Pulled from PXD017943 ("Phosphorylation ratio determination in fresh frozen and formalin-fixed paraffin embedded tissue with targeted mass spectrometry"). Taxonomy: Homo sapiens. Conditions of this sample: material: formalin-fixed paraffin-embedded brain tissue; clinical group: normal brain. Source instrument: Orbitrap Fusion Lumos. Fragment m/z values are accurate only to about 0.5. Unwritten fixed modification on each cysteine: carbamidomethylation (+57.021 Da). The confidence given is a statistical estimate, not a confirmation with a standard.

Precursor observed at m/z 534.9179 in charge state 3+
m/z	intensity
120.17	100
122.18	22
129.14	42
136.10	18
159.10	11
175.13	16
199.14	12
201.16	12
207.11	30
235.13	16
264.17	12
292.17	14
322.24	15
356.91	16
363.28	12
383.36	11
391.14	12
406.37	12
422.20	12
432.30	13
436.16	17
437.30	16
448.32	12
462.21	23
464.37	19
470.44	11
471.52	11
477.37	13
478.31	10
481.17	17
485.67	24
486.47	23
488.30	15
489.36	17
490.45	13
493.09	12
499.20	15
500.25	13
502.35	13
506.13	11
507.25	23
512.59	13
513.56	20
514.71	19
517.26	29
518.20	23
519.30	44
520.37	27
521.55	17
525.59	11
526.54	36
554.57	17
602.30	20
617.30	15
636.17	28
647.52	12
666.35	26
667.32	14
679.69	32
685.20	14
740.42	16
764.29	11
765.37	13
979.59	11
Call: FSYKTIVM[Oxidation]GAS[Phospho]FR (99%)
Modifications: oxidation on M8 and phosphorylation on S11
Formula: C70H108N17O22PS
Calculated monoisotopic mass: 1601.7313 Da
Precursor mass error: +0.3 ppm
Explained intensity: 36%
From protein: Transaldolase (TALDO1, P37837)
Protein positions: 227-239
Observed mass: 1601.732 Da
Explained peaks: 120.17 imm. F, 136.10 imm. Y, 175.13 y1, 207.11 a2, 235.13 b2, 322.24 y2, 391.14 y3-H3PO4, 432.30 y7^2, 462.21 y4-H3PO4, 502.35 precursor-H3PO4^3, 519.30 y5-H3PO4, 526.54 b4, 617.30 y5, 679.69 y12-H3PO4^2, 685.20 y11^2, 740.42 b6, 764.29 y6, 765.37 y7-H3PO4